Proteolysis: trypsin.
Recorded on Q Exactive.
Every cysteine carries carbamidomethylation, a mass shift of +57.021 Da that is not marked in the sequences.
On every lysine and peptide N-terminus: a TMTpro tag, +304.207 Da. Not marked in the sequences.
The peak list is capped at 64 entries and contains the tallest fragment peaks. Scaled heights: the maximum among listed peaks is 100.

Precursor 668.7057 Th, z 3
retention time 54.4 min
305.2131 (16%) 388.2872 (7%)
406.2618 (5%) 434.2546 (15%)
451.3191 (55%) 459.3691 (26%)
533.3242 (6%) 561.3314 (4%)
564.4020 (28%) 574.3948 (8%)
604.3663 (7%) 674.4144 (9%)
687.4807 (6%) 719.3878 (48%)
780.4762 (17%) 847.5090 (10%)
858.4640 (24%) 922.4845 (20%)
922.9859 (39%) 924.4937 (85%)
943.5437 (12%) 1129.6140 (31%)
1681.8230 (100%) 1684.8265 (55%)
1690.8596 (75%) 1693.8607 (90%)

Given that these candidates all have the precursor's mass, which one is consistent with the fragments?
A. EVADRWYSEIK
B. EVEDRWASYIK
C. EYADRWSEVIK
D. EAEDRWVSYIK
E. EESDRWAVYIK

A, that is, EVADRWYSEIK. Matched ions (b and y): 9 for A, 4 for B, 4 for C, 3 for D and 3 for E.

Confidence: 0.99
Peak labels: cleaved tag 305.2131 | a1 406.2618 | b1 434.2546 | y1 451.3191 | b2 533.3242 | y2 564.4020 | b3 604.3663 | b4 719.3878 | y4 780.4762 | b5-NH3 858.4640 | y5 943.5437 | y6 1129.6140